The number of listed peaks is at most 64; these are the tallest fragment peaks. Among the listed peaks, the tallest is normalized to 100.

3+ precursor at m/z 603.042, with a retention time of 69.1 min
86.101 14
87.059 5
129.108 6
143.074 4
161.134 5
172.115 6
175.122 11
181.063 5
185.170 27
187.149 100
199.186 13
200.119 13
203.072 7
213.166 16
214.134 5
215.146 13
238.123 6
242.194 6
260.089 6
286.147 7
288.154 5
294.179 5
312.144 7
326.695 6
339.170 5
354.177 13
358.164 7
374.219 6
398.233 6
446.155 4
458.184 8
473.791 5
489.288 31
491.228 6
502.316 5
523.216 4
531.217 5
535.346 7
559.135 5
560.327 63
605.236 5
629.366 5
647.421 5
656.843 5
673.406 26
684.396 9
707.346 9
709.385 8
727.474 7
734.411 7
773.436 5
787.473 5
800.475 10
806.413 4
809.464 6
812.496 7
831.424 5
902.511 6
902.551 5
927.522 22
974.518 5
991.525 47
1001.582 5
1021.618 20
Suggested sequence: VILKPASPGTGIIAGASVR (0.90)
Molecular formula: C81H143N23O23
Matched intensity: 35%
Observed mass: 1806.104 Da
Residues the ladder does not order: V1-I2, L3-P8, G9-G11, G15-V18
Fragment assignments:
y1+	175.122
y5+	489.288
y6+	560.327
y7+	673.406
y11+	1001.582
b2+	213.166
b11+	1021.618
y3-H2O++	172.115
y10-NH3+	927.522
b10-H2O++	473.791
b11-H2O++	502.316
a2+	185.170
Imm-L/I	86.101

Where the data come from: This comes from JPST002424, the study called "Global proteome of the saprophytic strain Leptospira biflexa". For digestion, trypsin was used. Which instrument? Q Exactive.